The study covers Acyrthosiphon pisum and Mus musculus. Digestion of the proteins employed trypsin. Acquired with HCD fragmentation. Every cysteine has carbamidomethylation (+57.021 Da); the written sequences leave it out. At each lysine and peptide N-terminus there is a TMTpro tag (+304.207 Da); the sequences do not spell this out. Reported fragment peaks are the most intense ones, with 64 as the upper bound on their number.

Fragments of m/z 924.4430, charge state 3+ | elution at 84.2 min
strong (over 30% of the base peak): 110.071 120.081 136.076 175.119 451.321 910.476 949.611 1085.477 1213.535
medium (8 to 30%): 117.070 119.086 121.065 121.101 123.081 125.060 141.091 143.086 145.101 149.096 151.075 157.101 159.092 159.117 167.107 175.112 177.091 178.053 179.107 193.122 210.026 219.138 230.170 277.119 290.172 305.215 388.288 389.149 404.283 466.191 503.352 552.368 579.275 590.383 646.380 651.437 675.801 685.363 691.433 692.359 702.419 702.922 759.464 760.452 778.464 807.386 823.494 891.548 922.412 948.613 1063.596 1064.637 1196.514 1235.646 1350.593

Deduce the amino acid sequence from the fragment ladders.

Precursor m/z 924.4430, charge 3+, neutral mass 2770.307 Da.

Reading from the C-terminal end, the y series starts at water plus a proton (19.018):
y1 175.119: +156.101 = R
y3 466.191: +291.072 = a gap (could be C(+57.02) + M, in either order)
y4 579.275: +113.084 = L/I
y5 692.359: +113.084 = L/I
y6 807.386: +115.027 = D
y7 922.412: +115.026 = D
y8 1085.477: +163.065 = Y
y9 1213.535: +128.058 = Q
y10 1350.593: +137.058 = H
Step from the final y ion to the whole peptide (MH+): 1420.72 = an unread stretch

b-ion series, N-terminus onward, starting at 1.007 (a proton):
b1 404.283: +403.276 = V with the terminal +304.21
b2 503.352: +99.069 = V
b3 590.383: +87.031 = S
b4 691.433: +101.050 = T
b5 778.464: +87.031 = S
b6 891.548: +113.084 = L/I
b8 1063.596: +172.048 = a gap (could be D + G, in either order)
b10 1235.646: +172.050 = a gap (could be D + G, in either order)

Joining the ladders at b 1235.646 and y 1350.593: 186.08 = W

From these steps alone: VVSTSL<gap 172.048><gap 172.050>WHQYDDLL<gap 291.072>R. Leu and Ile weigh the same, so both are written L.

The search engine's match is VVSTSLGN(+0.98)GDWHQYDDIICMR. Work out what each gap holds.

GN(+0.98) weighs 172.048, for the gap of 172.048.
GD weighs 172.048, for the gap of 172.050.
C(+57.02)M weighs 291.071, for the gap of 291.072.
Its calculated mass is 2770.302 Da, and the precursor gives 2770.307.

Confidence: almost certain, 98%
Fragment assignments: immonium H = 110.071, immonium Y = 136.076, immonium W = 159.092, y1 = 175.119, intact tag = 305.215, b1 = 404.283, y3 = 466.191, b2 = 503.352, y4 = 579.275, b3 = 590.383, y10++ = 675.801, b4 = 691.433, y5 = 692.359, b5-H2O = 760.452, b5 = 778.464, y6 = 807.386, b6 = 891.548, y7 = 922.412, b8 = 1063.596, y8 = 1085.477, y9-NH3 = 1196.514, y9 = 1213.535, b10 = 1235.646, y10 = 1350.593